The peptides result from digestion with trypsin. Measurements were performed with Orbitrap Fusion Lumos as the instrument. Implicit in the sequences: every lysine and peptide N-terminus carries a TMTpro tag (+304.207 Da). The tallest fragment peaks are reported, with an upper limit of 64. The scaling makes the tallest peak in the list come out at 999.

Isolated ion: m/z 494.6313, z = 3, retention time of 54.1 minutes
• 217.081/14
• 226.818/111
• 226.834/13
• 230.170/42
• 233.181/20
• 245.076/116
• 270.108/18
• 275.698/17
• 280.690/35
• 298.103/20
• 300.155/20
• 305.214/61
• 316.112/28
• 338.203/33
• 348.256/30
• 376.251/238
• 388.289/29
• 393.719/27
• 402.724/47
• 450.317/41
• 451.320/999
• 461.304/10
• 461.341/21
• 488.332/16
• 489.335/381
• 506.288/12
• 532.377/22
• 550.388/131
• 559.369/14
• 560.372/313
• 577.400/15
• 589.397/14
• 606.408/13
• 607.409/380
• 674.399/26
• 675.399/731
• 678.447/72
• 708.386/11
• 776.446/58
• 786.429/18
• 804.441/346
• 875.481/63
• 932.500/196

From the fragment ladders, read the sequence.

Taking the precursor at m/z 494.6313 with its charge of 3+, we get a neutral mass of 1480.872 Da.

y ions: C-terminus first, starting mass water plus a proton (19.018):
y1 451.320: +432.302 = K(+304.21)
y2 550.388: +99.068 = V
y3 607.409: +57.021 = G
y4 678.447: +71.038 = A
Gap between the last y ion and the whole peptide (MH+): 803.43 = residues not identified by this step

b ions in order from the N-terminus, measured from a proton (1.007):
b1 376.251: +375.244 = A with the terminal +304.21
b2 489.335: +113.084 = L/I
b3 560.372: +71.037 = A
b4 675.399: +115.027 = D
b5 804.441: +129.042 = E
b6 875.481: +71.040 = A
b7 932.500: +57.019 = G
What remains between the final b ion and the whole peptide (MH+, less water)? 531.37 = possibly K(+304.21) + V

The peptide that matches is ALADEAGVK, with a calculated mass of 1480.875 Da. The ladders do not distinguish L from I.

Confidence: 0.99
Marked peaks:
mz,ion
217.081,internal DE-CO
245.076,internal DE
275.698,y2++
298.103,internal ADE-H2O
300.155,internal LAD
305.214,tag ion
316.112,internal ADE
348.256,a1
376.251,b1
451.320,y1
461.341,a2
489.335,b2
532.377,a3
550.388,y2
560.372,b3
589.397,y3-H2O
607.409,y3
675.399,b4
678.447,y4
776.446,a5
786.429,b5-H2O
804.441,b5
875.481,b6
932.500,b7